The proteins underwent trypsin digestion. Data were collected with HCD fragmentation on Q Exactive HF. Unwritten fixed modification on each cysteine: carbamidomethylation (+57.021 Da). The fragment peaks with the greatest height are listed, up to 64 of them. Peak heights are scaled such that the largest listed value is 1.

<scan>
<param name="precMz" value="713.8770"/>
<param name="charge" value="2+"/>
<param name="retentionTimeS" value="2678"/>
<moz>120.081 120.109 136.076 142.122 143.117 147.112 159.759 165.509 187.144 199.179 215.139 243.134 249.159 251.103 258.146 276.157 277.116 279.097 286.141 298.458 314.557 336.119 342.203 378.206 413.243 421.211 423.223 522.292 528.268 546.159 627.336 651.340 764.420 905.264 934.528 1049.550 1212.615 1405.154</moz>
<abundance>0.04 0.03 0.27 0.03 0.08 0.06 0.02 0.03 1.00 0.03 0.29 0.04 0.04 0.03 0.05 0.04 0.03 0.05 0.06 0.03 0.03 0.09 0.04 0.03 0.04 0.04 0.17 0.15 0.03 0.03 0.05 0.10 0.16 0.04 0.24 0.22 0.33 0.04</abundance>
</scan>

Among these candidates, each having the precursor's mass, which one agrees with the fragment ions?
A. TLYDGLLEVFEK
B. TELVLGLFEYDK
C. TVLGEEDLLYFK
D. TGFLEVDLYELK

Candidate A: TLYDGLLEVFEK.

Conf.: 0.99
What each peak is:
  120.081 Imm-F
  136.076 Imm-Y
  147.112 y1
  187.144 a2
  215.139 b2
  243.134 internal-LE
  251.103 internal-YD-CO
  258.146 y2-H2O
  276.157 y2
  277.116 internal-FE
  279.097 internal-YD
  286.141 internal-DGL
  336.119 internal-YDG
  342.203 internal-LEV
  378.206 b3
  413.243 internal-GLLE
  423.223 y3
  522.292 y4
  651.340 y5
  764.420 y6
  934.528 y8
  1049.550 y9
  1212.615 y10